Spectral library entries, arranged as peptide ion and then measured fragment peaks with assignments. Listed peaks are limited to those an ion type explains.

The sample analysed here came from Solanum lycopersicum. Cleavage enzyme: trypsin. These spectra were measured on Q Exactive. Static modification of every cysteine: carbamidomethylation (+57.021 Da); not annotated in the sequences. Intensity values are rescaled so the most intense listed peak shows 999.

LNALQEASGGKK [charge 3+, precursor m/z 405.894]
129.102 : 999 y1-H2O, 130.086 : 139 y1-NH3, 147.113 : 235 y1, 200.140 : 42 a2,
211.108 : 136 b2-NH3, 228.134 : 381 b2, 243.145 : 42 int GGK, 282.146 : 120 b3-NH3,
299.171 : 554 b3, 330.180 : 53 int SGGK, 332.229 : 98 y3, 389.253 : 280 y4,
393.708 : 185 y8-H2O 2+, 394.202 : 205 y8-NH3 2+, 412.258 : 41 b4, 476.284 : 614 y5,
547.321 : 384 y6, 658.350 : 54 y7-H2O, 676.364 : 454 y7, 786.410 : 52 y8-H2O,
787.397 : 391 y8-NH3, 804.420 : 260 y8, 917.509 : 141 y9
Probability: 99%